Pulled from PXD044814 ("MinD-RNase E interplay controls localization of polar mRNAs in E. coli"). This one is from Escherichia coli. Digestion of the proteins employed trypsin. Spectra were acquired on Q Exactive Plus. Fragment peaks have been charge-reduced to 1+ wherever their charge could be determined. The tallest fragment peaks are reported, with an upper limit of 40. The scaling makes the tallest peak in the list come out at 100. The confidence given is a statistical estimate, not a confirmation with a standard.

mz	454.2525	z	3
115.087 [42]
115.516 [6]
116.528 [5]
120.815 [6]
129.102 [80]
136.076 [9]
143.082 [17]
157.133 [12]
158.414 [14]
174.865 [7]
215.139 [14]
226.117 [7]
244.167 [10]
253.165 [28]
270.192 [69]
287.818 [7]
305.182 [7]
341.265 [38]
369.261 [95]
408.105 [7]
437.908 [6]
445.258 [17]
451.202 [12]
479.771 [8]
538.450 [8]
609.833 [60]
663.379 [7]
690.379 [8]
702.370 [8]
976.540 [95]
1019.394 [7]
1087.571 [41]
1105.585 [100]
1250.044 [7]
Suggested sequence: AALESAKAQVSASK (fairly high)
Mods: none
Chemical formula: C57H101N17O21
Calculated monoisotopic mass: 1359.7358 Da
Precursor error: -0.1 ppm
Explained intensity: 55%
Protein match: Uncharacterized protein YhiI (yhiI, P37626)
Observed mass: 1359.736 Da
Peak annotations: y3 305.182, y7 690.379, y9++ 445.258, y10 976.540, y11 1105.585, y12++ 609.833, b2 143.082, y1-H2O 129.102, y10-H2O++ 479.771, y11-H2O 1087.571, a2 115.087